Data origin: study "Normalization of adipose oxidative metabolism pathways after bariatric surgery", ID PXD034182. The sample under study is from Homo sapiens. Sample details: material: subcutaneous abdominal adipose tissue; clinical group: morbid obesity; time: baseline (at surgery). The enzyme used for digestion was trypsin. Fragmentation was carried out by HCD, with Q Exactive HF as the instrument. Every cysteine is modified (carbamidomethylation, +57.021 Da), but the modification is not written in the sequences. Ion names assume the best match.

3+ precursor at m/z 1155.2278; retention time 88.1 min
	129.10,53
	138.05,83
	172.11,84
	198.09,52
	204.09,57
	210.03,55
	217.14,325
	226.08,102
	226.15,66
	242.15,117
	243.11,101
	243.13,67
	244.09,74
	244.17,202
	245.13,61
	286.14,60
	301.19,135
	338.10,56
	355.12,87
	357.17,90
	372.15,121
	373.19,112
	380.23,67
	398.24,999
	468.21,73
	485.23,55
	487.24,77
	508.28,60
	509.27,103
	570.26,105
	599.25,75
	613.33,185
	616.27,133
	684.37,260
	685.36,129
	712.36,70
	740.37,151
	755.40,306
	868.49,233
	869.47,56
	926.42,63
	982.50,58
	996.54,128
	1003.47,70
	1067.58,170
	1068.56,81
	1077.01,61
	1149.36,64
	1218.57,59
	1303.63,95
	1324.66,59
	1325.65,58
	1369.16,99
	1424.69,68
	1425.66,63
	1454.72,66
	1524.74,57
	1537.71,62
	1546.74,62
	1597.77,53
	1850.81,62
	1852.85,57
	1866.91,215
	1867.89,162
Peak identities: y4 at 398.24, a2 at 217.14, y8 at 755.40, y7 at 684.37, y9 at 868.49, y18 at 1866.91, y2 at 244.17, y6 at 613.33, y11 at 1067.58, y3 at 301.19, b5 at 616.27, y10 at 996.54, int. QNE at 372.15, int. LQ at 242.15, b3 at 373.19, y5-17 at 509.27, int. NE-18 at 226.08, int. QN at 243.11, y25^2+ at 1303.63, int. NEL at 357.17, b4 at 487.24, b5-17 at 599.25, int. NE at 244.09, y27^2+ at 1424.69, int. EL at 243.13, y2-18 at 226.15, y29-17^2+ at 1537.71, b2 at 245.13, int. LGD at 286.14, y13 at 1324.66, y23^2+ at 1218.57, y15 at 1524.74, int. LQNE at 485.23, y1-18 at 129.10, b14 at 1597.77
Sequences that fit:
  MLQNELEGLGDIFHPMNAEEQAQLAASQPGPK - 0.99
Mods: none
Formula: C149H235N41O50S2
Monoisotopic mass: 3462.6548 Da
Precursor mass error: +2.0 ppm
Intensity explained: 70%
Bond coverage: 18 of 31
Protein: Perilipin-4 (PLIN4, Q96Q06)
Protein's organism: Homo sapiens
Termini: one end was not made by the enzyme
Order not fixed by the main ion series: M1-L2, L6-E7, G8-L9, G10-H14, P15-N17, A18-E19, E20-Q21, S27-Q28, P31-K32